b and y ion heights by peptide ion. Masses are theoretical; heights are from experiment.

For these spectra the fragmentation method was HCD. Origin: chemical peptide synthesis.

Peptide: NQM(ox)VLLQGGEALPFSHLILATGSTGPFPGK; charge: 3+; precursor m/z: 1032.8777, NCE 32
(147.11 : 9) [y1] / (204.13 : 8) [y2] / (243.11 : 66) [b2] / (301.19 : 100) [y3] / (390.14 : 89) [b3]
(489.21 : 61) [b4] / (545.31 : 13) [y5] / (602.30 : 41) [b5] / (703.38 : 9) [y7] / (715.38 : 17) [b6]
(748.42 : 5) [y15++] / (790.41 : 7) [y8] / (843.44 : 5) [b7] / (847.43 : 22) [y9] / (900.46 : 4) [b8]
(913.99 : 47) [y18++] / (948.48 : 31) [y10] / (970.54 : 14) [y19++] / (1006.05 : 10) [y20++] / (1019.52 : 36) [y11]
(1070.58 : 8) [y21++] / (1099.09 : 6) [y22++] / (1127.60 : 46) [y23++] / (1132.60 : 47) [y12] / (1191.63 : 17) [y24++]
(1245.68 : 39) [y13] / (1248.15 : 32) [b24++] / (1248.17 : 32) [y25++] / (1304.71 : 19) [y26++] / (1354.24 : 7) [y27++]
(1358.77 : 22) [y14] / (1427.76 : 4) [y28++] / (1495.83 : 11) [y15] / (1582.86 : 8) [y16] / (1826.98 : 37) [y18]

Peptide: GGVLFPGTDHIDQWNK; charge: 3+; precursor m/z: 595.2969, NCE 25
(115.05 : 1) [b2] / (147.11 : 2) [y1] / (214.12 : 20) [b3] / (261.16 : 3) [y2] / (327.20 : 9) [b4]
(447.24 : 1) [y3] / (470.74 : 1) [y7++] / (474.27 : 5) [b5] / (528.25 : 1) [y8++] / (575.29 : 3) [y4]
(578.77 : 1) [y9++] / (607.28 : 5) [y10++] / (655.81 : 100) [y11++] / (690.32 : 1) [y5] / (729.34 : 66) [y12++]
(785.89 : 29) [y13++] / (803.40 : 1) [y6] / (835.42 : 1) [y14++] / (940.46 : 2) [y7] / (1055.49 : 1) [y8]
(1213.56 : 1) [y10] / (1310.61 : 2) [y11]

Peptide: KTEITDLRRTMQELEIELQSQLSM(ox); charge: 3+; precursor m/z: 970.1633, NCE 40
(166.05 : 93) [y1] / (230.15 : 3) [b2] / (253.09 : 100) [y2] / (359.19 : 3) [b3] / (366.17 : 11) [y3]
(472.28 : 3) [b4] / (688.35 : 12) [b6] / (737.40 : 4) [b12++] / (801.92 : 16) [b13++] / (858.46 : 6) [b14++]
(922.98 : 65) [b15++] / (979.52 : 17) [b16++] / (1044.04 : 84) [b17++] / (1100.59 : 19) [b18++] / (1164.61 : 14) [b19++]
(1208.13 : 7) [b20++] / (1272.16 : 4) [b21++]

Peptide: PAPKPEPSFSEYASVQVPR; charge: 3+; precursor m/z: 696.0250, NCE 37
(169.10 : 40) [b2] / (175.12 : 18) [y1] / (266.15 : 3) [b3] / (272.17 : 45) [y2] / (371.24 : 17) [y3]
(394.24 : 5) [b4] / (476.25 : 5) [b9++] / (499.30 : 44) [y4] / (519.77 : 8) [b10++] / (584.29 : 8) [b11++]
(598.37 : 27) [y5] / (620.34 : 13) [b6] / (685.40 : 100) [y6] / (756.44 : 89) [y7] / (804.43 : 9) [b8]
(919.50 : 56) [y8] / (951.49 : 9) [b9] / (1038.53 : 7) [b10] / (1048.54 : 15) [y9] / (1135.57 : 17) [y10]
(1167.57 : 15) [b11] / (1282.64 : 3) [y11] / (1466.73 : 5) [y13]

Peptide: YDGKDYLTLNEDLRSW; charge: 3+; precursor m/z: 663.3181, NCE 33
(205.10 : 12) [y1] / (279.10 : 34) [b2] / (281.16 : 1) [y4++] / (292.13 : 15) [y2] / (336.12 : 3) [b3]
(371.66 : 1) [b6++] / (403.20 : 1) [y6++] / (428.20 : 3) [b7++] / (448.23 : 27) [y3] / (460.22 : 2) [y7++]
(464.21 : 10) [b4] / (478.72 : 6) [b8++] / (516.76 : 1) [y8++] / (535.26 : 1) [b9++] / (561.31 : 100) [y4]
(567.28 : 1) [y9++] / (579.24 : 17) [b5] / (592.29 : 1) [b10++] / (656.81 : 1) [b11++] / (676.34 : 53) [y5]
(714.32 : 4) [b12++] / (742.30 : 16) [b6] / (805.38 : 37) [y6] / (848.91 : 1) [b14++] / (855.39 : 19) [b7]
(892.43 : 1) [b15++] / (912.94 : 1) [y15++] / (919.43 : 77) [y7] / (956.44 : 22) [b8] / (1032.51 : 15) [y8]
(1069.52 : 4) [b9] / (1133.56 : 9) [y9] / (1183.56 : 1) [b10] / (1246.64 : 2) [y10] / (1409.71 : 1) [y11]
(1524.73 : 1) [y12]

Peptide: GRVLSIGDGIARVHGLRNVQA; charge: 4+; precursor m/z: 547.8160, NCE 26
(214.13 : 2) [b2] / (218.11 : 5) [y2] / (257.16 : 6) [b5++] / (313.20 : 3) [b3] / (313.70 : 8) [b6++]
(342.21 : 6) [b7++] / (379.22 : 2) [y7++] / (399.73 : 8) [b8++] / (426.28 : 13) [b4] / (428.24 : 8) [b9++]
(445.27 : 4) [y12+++] / (447.75 : 4) [y8++] / (464.27 : 50) [y13+++] / (477.94 : 20) [b14+++] / (484.78 : 4) [b10++]
(496.95 : 14) [b15+++] / (497.28 : 11) [y9++] / (502.61 : 29) [y14+++] / (513.31 : 100) [b5] / (520.30 : 1) [b11++]
(521.62 : 93) [y15+++] / (534.65 : 2) [b16+++] / (559.32 : 18) [y16+++] / (575.33 : 5) [y10++] / (586.68 : 2) [b17+++]
(587.33 : 4) [y5] / (588.33 : 5) [y17+++] / (610.85 : 75) [y11++] / (624.69 : 5) [b18+++] / (626.40 : 43) [b6]
(647.88 : 9) [b13++] / (657.72 : 37) [b19+++] / (659.04 : 2) [y19+++] / (667.39 : 17) [y12++] / (683.42 : 18) [b7]
(695.90 : 54) [y13++] / (700.40 : 62) [b20+++] / (700.41 : 62) [y6] / (716.41 : 3) [b14++] / (744.92 : 6) [b15++]
(753.42 : 39) [y14++] / (757.43 : 11) [y7] / (781.93 : 100) [y15++] / (798.45 : 17) [b8] / (838.47 : 2) [y16++]
(855.47 : 15) [b9] / (881.99 : 1) [y17++]

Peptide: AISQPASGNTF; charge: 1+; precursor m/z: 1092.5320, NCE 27
(185.13 : 5) [b2] / (267.13 : 1) [y2] / (272.16 : 1) [b3] / (381.18 : 1) [y3] / (400.22 : 5) [b4]
(438.20 : 1) [y4] / (497.27 : 3) [b5] / (525.23 : 4) [y5] / (568.31 : 6) [b6] / (596.27 : 1) [y6]
(655.34 : 5) [b7] / (693.32 : 100) [y7] / (712.36 : 3) [b8] / (821.38 : 4) [y8] / (826.41 : 3) [b9]
(908.41 : 3) [y9] / (927.45 : 4) [b10] / (1021.49 : 1) [y10]